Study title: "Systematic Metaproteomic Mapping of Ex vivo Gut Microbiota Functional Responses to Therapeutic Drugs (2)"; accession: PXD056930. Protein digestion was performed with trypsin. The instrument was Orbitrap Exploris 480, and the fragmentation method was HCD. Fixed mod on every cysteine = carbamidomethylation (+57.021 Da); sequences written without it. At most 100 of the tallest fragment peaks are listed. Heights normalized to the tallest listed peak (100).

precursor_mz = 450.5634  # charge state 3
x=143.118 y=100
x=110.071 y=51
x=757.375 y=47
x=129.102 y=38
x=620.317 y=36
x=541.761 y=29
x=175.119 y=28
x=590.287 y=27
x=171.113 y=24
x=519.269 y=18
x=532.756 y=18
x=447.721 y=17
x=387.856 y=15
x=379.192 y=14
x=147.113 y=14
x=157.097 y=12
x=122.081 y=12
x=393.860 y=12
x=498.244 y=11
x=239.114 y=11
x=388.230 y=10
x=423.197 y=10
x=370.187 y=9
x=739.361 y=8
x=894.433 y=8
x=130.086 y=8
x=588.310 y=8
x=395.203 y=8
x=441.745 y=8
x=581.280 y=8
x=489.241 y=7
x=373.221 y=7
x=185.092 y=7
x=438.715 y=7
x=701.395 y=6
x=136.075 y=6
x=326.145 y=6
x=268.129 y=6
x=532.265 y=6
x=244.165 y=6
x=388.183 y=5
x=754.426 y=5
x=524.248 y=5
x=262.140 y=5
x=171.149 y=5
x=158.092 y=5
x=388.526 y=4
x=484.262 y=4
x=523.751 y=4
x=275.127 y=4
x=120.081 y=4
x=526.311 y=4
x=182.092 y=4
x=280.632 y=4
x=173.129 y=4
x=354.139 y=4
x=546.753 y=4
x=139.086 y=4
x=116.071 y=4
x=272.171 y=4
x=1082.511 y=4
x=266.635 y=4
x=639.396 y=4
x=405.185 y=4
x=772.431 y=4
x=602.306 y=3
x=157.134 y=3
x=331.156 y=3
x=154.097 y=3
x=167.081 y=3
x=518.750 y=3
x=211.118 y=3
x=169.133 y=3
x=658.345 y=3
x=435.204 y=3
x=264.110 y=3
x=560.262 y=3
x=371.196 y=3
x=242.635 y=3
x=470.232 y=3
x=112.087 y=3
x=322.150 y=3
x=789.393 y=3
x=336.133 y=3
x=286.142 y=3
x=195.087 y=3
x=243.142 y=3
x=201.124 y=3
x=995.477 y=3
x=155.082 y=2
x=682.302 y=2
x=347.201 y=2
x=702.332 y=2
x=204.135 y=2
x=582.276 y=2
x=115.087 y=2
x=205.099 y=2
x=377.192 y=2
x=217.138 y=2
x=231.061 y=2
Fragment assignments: imm. H (110.071), imm. R-NH3 (112.087), internal GV-CO (129.102), a_2 (143.118), internal GV (157.097), y_1-NH3 (158.092), internal PS-H2O (167.081), b_2 (171.113), y_1 (175.119), internal PS (185.092), internal TH-CO (211.118), internal TH (239.114), internal PST-H2O (268.129), internal HH (275.127), internal PST (286.142), internal STH (326.145), y_7-H2O^2 (370.187), y_7^2 (379.192), y_4 (388.230), y_11^3 (393.860), internal PSTH (423.197), y_8-H2O^2 (438.715), y_8^2 (447.721), y_9-H2O^2 (489.241), y_9^2 (498.244), y_5 (519.269), y_10-H2O^2 (532.756), y_10^2 (541.761), y_11-H2O^2 (581.280), y_11^2 (590.287), y_6-H2O (602.306), y_6 (620.317), y_7-H2O (739.361), y_7 (757.375), y_8 (894.433), y_9 (995.477), y_10 (1082.511)
Proposed peptide: AVPSTHHTMGGVR
ID confidence: very high
Competing matches: none in contention
Molecular formula: C56H92N20O17S
Error: +1.0 ppm
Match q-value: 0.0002
Order taken from the database: A1-V2, G10-V12